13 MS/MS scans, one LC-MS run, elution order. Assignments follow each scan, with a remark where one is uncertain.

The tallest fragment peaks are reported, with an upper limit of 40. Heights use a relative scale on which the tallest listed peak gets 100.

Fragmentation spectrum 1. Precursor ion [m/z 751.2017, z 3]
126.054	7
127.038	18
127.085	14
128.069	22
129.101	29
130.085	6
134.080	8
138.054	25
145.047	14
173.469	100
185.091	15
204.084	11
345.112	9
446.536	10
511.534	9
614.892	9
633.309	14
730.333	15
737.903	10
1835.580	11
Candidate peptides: unknown

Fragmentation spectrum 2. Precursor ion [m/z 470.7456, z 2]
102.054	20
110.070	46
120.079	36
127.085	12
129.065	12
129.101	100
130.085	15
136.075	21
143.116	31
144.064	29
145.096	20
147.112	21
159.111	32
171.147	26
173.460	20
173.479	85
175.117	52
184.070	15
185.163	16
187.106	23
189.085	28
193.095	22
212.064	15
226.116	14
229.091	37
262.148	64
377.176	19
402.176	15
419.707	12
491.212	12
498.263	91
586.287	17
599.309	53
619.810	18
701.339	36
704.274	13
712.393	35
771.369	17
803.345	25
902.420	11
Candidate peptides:
- NNLTPRPE [70%]
Matched peaks:
498.263 y4
599.309 y5
229.091 b2
712.393 y6
102.054 imm E
212.064 b2-NH3

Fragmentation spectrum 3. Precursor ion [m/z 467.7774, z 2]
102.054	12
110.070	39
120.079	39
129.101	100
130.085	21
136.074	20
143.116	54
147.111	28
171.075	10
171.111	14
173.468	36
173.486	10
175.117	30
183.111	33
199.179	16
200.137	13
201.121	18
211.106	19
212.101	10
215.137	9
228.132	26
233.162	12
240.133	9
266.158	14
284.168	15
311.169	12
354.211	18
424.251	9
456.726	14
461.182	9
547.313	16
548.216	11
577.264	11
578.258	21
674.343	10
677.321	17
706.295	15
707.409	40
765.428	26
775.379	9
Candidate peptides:
- LNPNVLHK [40%]
Matched peaks:
129.101 y1-H2O
707.409 y6
110.070 imm H
147.111 y1
228.132 b2
130.085 y1-NH3
211.106 b2-NH3
354.211 y6(2+)
284.168 y2
266.158 y2-H2O
200.137 a2
311.169 PNV internal
424.251 PNVL internal

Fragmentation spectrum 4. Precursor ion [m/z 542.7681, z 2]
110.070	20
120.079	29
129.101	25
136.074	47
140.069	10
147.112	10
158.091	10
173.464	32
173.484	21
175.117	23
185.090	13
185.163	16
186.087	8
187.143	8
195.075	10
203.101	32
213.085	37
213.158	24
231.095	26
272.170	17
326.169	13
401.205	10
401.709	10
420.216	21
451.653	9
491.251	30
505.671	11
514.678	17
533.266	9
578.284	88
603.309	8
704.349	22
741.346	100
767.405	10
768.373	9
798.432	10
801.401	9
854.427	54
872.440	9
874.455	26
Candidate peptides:
- ETIYSASASR [99%]
Calculated monoisotopic mass: 1083.5197 Da; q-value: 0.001
Matched peaks:
741.346 y7
578.284 y6
854.427 y8
136.074 imm Y
213.085 b2-H2O
203.101 a2
491.251 y5
231.095 b2
175.117 y1
420.216 y4
326.169 b3-H2O
158.091 y1-NH3

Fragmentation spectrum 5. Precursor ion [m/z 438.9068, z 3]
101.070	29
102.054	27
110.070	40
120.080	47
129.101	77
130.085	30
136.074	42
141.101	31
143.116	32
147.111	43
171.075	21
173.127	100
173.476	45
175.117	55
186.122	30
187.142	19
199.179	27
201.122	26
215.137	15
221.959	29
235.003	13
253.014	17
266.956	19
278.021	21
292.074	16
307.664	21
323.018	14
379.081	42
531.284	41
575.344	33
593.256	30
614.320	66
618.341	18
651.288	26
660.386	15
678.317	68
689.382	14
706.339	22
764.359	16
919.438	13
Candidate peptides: unknown

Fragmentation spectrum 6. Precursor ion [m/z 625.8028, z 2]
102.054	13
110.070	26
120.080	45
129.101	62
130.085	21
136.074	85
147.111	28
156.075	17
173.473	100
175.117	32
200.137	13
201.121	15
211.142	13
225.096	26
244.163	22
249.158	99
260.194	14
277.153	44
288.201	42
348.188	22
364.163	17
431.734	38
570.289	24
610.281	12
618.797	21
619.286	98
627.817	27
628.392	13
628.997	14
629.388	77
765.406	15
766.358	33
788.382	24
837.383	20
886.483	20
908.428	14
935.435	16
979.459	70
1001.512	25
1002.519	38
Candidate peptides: unknown

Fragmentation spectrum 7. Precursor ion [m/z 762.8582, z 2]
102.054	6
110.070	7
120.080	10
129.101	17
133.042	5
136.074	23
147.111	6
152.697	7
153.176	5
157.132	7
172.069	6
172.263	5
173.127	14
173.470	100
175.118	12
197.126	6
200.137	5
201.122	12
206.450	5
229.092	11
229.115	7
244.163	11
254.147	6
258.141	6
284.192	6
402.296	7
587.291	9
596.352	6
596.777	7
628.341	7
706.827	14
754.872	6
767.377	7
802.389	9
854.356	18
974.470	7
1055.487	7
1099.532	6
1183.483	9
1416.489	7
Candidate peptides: unidentified

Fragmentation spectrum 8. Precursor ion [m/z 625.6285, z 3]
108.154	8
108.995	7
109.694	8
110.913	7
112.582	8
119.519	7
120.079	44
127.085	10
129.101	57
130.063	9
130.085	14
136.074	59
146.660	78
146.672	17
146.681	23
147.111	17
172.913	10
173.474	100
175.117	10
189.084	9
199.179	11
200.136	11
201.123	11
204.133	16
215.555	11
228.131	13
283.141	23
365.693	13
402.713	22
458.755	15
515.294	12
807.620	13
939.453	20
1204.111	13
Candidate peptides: no confident match

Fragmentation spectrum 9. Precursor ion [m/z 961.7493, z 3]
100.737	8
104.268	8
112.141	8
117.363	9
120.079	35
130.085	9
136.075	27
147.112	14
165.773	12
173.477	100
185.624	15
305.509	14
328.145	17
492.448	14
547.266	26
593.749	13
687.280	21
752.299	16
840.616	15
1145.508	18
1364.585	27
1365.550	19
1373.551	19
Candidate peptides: unassigned

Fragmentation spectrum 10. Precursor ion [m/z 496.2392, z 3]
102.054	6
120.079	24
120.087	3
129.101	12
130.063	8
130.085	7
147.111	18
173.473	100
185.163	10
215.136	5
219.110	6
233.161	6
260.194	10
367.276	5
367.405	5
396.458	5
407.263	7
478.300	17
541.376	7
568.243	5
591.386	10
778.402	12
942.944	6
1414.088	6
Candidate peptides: none found

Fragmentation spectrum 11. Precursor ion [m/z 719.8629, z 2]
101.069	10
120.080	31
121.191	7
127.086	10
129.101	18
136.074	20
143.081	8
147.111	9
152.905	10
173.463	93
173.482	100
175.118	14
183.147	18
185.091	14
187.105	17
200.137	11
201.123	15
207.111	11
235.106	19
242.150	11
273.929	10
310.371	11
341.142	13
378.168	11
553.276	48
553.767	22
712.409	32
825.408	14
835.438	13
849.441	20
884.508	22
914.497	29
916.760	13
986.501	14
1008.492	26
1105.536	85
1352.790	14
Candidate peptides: no confident match

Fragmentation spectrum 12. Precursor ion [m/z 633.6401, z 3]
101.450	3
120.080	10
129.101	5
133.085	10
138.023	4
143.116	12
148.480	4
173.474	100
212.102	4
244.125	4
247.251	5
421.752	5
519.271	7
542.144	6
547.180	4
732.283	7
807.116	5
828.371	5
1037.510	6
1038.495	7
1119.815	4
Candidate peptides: unassigned

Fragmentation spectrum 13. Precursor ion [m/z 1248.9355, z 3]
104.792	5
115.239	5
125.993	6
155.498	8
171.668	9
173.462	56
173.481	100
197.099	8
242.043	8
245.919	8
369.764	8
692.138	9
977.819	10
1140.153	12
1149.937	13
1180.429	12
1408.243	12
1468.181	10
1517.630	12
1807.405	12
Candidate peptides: no confident match

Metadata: The sample is from Labeo rohita. Sample conditions: material: intestine tissue; treatment: vehicle (PBS injection); time: 48 hours post infection. The protein sample was treated with trypsin for digestion. MS instrument: Orbitrap Fusion | fragmentation: HCD.